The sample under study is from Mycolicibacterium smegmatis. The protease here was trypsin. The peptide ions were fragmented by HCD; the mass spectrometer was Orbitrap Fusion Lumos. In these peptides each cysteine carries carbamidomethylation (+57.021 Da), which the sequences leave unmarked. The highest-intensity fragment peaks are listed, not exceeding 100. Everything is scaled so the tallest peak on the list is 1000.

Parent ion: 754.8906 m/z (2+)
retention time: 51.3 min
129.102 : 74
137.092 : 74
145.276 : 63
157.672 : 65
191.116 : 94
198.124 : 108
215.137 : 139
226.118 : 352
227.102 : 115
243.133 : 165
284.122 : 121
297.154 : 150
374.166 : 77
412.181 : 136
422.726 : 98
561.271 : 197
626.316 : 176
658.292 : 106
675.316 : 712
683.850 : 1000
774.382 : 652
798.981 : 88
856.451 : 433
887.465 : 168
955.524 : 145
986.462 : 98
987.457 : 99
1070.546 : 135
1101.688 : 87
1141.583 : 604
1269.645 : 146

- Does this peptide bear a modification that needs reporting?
  Modifications to report: none.

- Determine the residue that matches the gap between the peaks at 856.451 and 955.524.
  The two peaks differ by 99.073; this matches valine (V), residue mass 99.068.

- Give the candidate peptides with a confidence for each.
  AAPQADVYEYLIR
Confidence: almost certain
Runners-up: none

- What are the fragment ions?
  * 856.45 = y6+
* 955.52 = y7+
* 1070.55 = y8+
* 1141.58 = y9+
* 1269.65 = y10+
* 683.85 = y11++
* 626.32 = y10-H2O++
* 297.15 = internal-APQ
* 412.18 = internal-PQAD

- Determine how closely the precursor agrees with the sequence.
  Using the theoretical m/z of 754.8908, one obtains an error of -0.3 ppm.